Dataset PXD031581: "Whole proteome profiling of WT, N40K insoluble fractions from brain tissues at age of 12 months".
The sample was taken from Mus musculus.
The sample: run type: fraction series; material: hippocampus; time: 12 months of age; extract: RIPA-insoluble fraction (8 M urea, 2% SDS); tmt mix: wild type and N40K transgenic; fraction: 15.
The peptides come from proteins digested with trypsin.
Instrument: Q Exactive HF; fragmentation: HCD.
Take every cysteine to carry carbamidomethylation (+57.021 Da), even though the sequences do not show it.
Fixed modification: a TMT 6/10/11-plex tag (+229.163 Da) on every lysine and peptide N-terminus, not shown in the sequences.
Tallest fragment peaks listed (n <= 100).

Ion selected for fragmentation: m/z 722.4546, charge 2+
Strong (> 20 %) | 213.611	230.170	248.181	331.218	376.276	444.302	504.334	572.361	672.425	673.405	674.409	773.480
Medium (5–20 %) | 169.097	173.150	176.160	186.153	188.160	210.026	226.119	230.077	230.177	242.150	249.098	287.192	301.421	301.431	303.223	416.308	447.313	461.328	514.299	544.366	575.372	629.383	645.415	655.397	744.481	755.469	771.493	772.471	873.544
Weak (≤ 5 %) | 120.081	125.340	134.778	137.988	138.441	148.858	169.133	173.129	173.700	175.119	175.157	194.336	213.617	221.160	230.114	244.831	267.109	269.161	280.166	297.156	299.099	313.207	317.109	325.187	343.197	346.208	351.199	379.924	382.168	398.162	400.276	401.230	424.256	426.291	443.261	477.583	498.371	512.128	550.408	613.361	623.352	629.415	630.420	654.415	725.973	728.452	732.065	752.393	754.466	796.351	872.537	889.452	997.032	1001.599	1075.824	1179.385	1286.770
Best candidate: TLQTVPAGAK
ID confidence: 0.99
Lower-ranked matches: -
Mods: only the fixed ones; Matched intensity: 60%; Cleavages seen: 9 of 9; Protein match: BRCA2-interacting transcriptional repressor EMSY (Emsy, Q8BMB0); Residues: 575-584; Precursor neutral mass: 1442.895 Da
Ions assigned: 376.276: y(1); 447.313: y(2); 504.334: y(3); 575.372: y(4); 672.425: y(5); 771.493: y(6); 872.537: y(7); 331.218: b(1); 444.302: b(2); 572.361: b(3); 673.405: b(4); 772.471: b(5); 426.291: b(2)-H2O; 655.397: b(4)-H2O; 754.466: b(5)-H2O; 303.223: a(1); 416.308: a(2); 544.366: a(3); 645.415: a(4); 744.481: a(5); 169.097: int(PA); 226.119: int(PAG); 230.114: int(QT); 242.150: int(LQ); 297.156: int(PAGA); 325.187: int(VPAG); 343.197: int(LQT); 230.170: cleaved tag